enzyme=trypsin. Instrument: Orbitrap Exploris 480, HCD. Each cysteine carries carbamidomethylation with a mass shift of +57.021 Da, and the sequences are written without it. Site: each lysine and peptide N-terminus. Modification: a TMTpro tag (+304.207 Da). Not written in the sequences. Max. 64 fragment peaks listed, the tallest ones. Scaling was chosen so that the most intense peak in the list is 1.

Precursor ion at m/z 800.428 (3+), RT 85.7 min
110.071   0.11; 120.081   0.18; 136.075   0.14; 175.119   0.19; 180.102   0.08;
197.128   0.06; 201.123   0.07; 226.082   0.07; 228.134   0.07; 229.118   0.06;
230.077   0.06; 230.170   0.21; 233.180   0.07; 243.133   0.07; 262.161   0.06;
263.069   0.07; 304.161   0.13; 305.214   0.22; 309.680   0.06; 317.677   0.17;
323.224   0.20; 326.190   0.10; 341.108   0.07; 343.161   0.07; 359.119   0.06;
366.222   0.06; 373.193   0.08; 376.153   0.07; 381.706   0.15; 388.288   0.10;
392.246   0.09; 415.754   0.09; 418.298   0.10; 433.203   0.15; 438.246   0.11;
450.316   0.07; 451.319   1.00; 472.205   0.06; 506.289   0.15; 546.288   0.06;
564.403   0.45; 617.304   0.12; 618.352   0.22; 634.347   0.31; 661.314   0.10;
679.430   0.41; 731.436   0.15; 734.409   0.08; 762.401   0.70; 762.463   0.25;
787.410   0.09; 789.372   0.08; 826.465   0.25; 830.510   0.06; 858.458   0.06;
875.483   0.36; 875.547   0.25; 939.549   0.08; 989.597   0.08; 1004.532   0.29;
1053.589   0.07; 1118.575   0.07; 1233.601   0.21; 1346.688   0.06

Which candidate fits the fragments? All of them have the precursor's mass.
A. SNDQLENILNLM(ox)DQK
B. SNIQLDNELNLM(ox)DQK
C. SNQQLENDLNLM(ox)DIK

Choice C (SNQQLENDLNLM(ox)DIK).

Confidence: 99%
Interpreted peaks:
- 201.123: internal DL-CO
- 228.134: internal LN
- 229.118: internal DL
- 230.077: internal ND
- 243.133: internal LE
- 263.069: internal M(ox)D
- 305.214: tag ion
- 341.108: internal END-H2O
- 343.161: internal NDL
- 359.119: internal END
- 376.153: internal LM(ox)D
- 392.246: b1
- 451.319: y1
- 472.205: internal LEND
- 506.289: b2
- 564.403: y2
- 634.347: b3
- 679.430: y3
- 734.409: a4
- 762.401: b4
- 762.463: y4-CH4SO
- 826.465: y4
- 858.458: b5-NH3
- 875.483: b5
- 875.547: y5-CH4SO
- 939.549: y5
- 989.597: y6-CH4SO
- 1004.532: b6
- 1053.589: y6
- 1118.575: b7
- 1233.601: b8
- 1346.688: b9